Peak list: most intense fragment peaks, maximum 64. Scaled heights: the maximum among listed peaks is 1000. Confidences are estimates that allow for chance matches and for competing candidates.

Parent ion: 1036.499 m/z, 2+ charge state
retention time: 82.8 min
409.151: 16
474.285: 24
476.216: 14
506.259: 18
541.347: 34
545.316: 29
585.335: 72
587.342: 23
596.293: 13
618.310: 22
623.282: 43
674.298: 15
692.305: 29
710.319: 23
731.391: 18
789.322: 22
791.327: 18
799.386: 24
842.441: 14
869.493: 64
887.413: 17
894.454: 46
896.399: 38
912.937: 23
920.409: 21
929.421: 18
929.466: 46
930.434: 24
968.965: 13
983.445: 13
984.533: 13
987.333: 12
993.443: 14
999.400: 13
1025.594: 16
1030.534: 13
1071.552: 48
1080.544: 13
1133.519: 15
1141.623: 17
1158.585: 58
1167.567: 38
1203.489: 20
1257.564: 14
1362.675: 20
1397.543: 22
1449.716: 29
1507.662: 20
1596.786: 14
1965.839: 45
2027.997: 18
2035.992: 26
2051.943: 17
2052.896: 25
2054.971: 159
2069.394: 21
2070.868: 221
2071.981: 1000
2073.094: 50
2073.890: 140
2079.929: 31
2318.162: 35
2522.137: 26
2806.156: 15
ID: LTC[Carbamidomethyl]TFSGFSSDPNLAWIR 99%
Share of listed intensity explained: 51% | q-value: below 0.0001 | Protein match: Immunoglobulin heavy variable 3-2 (A0A8C1ZTD5) | Position in protein: 20-37 | Residues whose order the peaks leave open: L1-T2, C3-T4, G7-F8, P12-L14, W16-R18
Peak labels: 474.285 [y3], 476.216 [b4], 545.316 [y4], 623.282 [b5], 692.305 [b6-H2O], 710.319 [b6], 869.493 [y7], 896.399 [b8-H2O], 920.409 [y16-H2O++], 929.421 [y16++], 983.445 [b9-H2O], 984.533 [y8], 1071.552 [y9], 1158.585 [y10], 1203.489 [b11], 1362.675 [y12], 1397.543 [b13-NH3], 1449.716 [y13], 1596.786 [y14], 2071.981 [p]

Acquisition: The protein sample was treated with trypsin for digestion. Mass spectrometer used: timsTOF Pro.